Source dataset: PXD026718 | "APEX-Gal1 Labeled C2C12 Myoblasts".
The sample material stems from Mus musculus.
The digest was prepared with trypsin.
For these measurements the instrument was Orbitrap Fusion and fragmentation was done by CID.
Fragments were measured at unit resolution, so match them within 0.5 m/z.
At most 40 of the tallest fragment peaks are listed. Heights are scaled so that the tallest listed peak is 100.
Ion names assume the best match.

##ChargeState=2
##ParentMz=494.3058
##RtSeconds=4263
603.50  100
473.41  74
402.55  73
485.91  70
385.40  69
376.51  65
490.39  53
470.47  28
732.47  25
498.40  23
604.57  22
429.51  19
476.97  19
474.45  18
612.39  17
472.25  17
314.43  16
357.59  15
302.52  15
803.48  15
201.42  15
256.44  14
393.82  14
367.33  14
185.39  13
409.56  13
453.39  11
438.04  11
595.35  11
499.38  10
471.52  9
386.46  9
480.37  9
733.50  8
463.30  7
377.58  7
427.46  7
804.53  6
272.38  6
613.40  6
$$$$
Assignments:
185.39 → b2
256.44 → b3
367.33 → b4-H2O
376.51 → y1
377.58 → y1 isotope
385.40 → b4
386.46 → b4 isotope
402.55 → y5²⁺
438.04 → y6²⁺
473.41 → y2-NH3
474.45 → y2-NH3 isotope
480.37 → b5-H2O
490.39 → y2
498.40 → b5
499.38 → b5 isotope
595.35 → b6-NH3
603.50 → y3
604.57 → y3 isotope
612.39 → b6
613.40 → b6 isotope
732.47 → y4
733.50 → y4 isotope
803.48 → y5
804.53 → y5 isotope
Rank 1: LAAELNK(tmt)
Posterior probability: 99%
Calculated mass: 986.5963 Da; Explained intensity: 70%; Bond coverage: 6 of 6; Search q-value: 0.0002; Neutral mass: 986.597 Da; Order not shown by the fragments: none